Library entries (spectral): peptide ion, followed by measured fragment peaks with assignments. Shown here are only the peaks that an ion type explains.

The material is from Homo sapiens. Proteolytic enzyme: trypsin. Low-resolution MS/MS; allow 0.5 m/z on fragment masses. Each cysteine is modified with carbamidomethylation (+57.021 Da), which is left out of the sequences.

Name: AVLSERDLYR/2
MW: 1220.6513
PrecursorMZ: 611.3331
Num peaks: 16
175.0 4 y1
321.2 7 y2-NH3
338.2 7 y2
353.2 6 b4-H2O
361.8 28 y5^2+
451.3 87 y3
452.4 28 y3 isotope
602.2 71 parent-H2O^2+
656.5 11 b6
771.5 100 b7
772.4 61 b7 isotope
834.4 8 y6-NH3
884.5 8 b8
938.5 4 y7
1034.6 26 y8-NH3
1047.6 29 b9
Chance of being right: 0.99

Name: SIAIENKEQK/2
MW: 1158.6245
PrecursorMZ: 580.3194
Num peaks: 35
173.0 14 a2
201.0 10 b2
257.1 5 y2-H2O
258.0 12 y2-NH3
272.0 16 b3
275.1 6 y2
357.2 6 a4
385.2 4 b4
386.2 9 y3-H2O
387.2 2 y3-H2O isotope
404.2 4 y3
444.7 16 y7^2+
480.4 100 y8^2+
532.1 5 y4
571.1 18 parent-H2O^2+
629.3 5 y5-NH3
630.5 2 y5-NH3 isotope
646.3 20 y5
647.3 7 y5 isotope
739.4 2 b7-NH3
756.4 3 b7
757.4 8 y6-H2O
775.3 48 y6
776.4 11 y6 isotope
867.3 2 b8-H2O
885.4 26 b8
886.5 10 b8 isotope
888.4 21 y7
889.4 15 y7 isotope
941.5 3 y8-H2O
942.4 6 y8-NH3
959.5 42 y8
960.5 18 y8 isotope
1013.5 11 b9
1014.4 6 b9 isotope
Chance of being right: 0.99

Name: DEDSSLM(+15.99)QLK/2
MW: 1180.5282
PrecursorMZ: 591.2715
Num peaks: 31
217.0 10 a2
245.1 28 b2
260.3 2 y2
342.2 3 b3-H2O
360.2 20 b3
361.2 3 b3 isotope
388.3 12 y3
429.3 3 b4-H2O
447.2 11 b4
469.4 11 y8^2+
516.3 10 b5-H2O
534.0 14 y9^2+
535.4 47 y4
582.1 100 parent-H2O^2+
629.3 11 b6-H2O
647.3 12 b6
648.4 36 y5
649.6 10 y5 isotope
735.4 32 y6
736.6 15 y6 isotope
776.5 5 b7-H2O
794.4 7 b7
822.5 49 y7
823.5 15 y7 isotope
904.5 2 b8-H2O
919.6 5 y8-H2O
937.5 70 y8
938.5 28 y8 isotope
1017.5 8 b9-H2O
1035.5 24 b9
1036.5 13 b9 isotope
Chance of being right: 0.99

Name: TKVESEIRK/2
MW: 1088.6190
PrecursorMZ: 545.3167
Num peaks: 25
212.1 7 b2-H2O
230.1 31 b2
303.2 2 y2
311.1 10 b3-H2O
329.1 17 b3
416.2 15 y3
417.3 5 y3 isotope
430.6 11 y7^2+
458.2 12 b4
472.4 21 b8^2+
494.9 18 y8^2+
536.1 67 parent-H2O^2+
632.3 38 y5
633.4 11 y5 isotope
656.3 4 b6-H2O
674.2 9 b6
743.4 6 y6-H2O
761.4 52 y6
762.5 21 y6 isotope
842.5 4 y7-H2O
843.4 5 y7-NH3
860.4 100 y7
861.4 40 y7 isotope
943.4 6 b8
944.4 2 b8 isotope
Chance of being right: 0.99

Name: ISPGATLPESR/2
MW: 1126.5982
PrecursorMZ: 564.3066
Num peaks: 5
464.4 100 y9^2+
488.2 4 y4
640.3 3 b7
702.4 4 y6
927.5 3 y9
Chance of being right: 0.99

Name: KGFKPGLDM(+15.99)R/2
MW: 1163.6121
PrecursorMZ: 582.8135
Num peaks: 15
175.1 2 y1
315.2 4 b3-H2O
322.1 40 y2
333.2 5 b3
461.2 25 b4
462.3 10 b4 isotope
518.7 26 y9^2+
573.6 29 parent-H2O^2+
607.4 5 y5
704.3 54 y6
705.3 13 y6 isotope
843.5 100 b8
844.5 46 b8 isotope
1036.6 5 y9
1037.5 4 y9 isotope
Chance of being right: 0.99